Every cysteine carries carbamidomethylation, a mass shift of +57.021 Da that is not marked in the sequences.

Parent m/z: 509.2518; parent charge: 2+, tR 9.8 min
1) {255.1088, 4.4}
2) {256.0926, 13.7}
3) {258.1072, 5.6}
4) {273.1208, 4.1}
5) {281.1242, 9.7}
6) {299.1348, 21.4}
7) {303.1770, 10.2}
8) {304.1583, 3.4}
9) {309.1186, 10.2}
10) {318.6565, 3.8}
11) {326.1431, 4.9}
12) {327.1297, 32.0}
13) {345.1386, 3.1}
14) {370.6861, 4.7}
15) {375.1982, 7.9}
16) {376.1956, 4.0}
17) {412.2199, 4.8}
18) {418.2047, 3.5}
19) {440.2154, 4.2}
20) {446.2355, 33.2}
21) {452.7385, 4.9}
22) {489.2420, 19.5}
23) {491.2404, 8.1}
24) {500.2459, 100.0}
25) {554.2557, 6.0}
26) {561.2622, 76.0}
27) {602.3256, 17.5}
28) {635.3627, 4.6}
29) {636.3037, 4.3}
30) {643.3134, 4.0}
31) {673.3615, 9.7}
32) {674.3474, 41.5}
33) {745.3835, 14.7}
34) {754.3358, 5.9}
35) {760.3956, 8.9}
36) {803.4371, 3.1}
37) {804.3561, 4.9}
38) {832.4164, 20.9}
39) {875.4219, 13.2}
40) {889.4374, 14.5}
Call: QGSALDAEAR
Match probability: 0.99
PTMs: none
Formula: C40H68N14O17
Calculated monoisotopic mass: 1016.4887 Da
Precursor error: +0.4 ppm
Share of listed intensity explained: 67%
Cleavages seen: 7 of 9
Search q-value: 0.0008
Order taken from the database: E8-R10
Peaks accounted for: b3-H2O at 255.1088, b3-NH3 at 256.0926, b3 at 273.1208, b4-H2O at 326.1431, b4-NH3 at 327.1297, y3 at 375.1982, b5-NH3 at 440.2154, y4 at 446.2355, parent-H2O++ at 500.2459, b6-H2O at 554.2557, y5 at 561.2622, y6 at 674.3474, y7 at 745.3835, b8-H2O at 754.3358, y8 at 832.4164, y9 at 889.4374
Likely also present: AADSAIADGAR (2+), giving b3 at 258.1072, y3 at 303.1770, b4 at 345.1386, y4 at 418.2047, y5 at 489.2420, y6 at 602.3256, y7 at 673.3615, y8 at 760.3956, y9 at 875.4219

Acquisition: Sample organism: Myxococcus xanthus. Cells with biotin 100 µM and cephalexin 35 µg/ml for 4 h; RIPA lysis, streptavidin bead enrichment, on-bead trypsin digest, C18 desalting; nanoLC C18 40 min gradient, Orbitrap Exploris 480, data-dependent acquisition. Proteins were digested with trypsin. Instrument and fragmentation method: Orbitrap Exploris 480, HCD.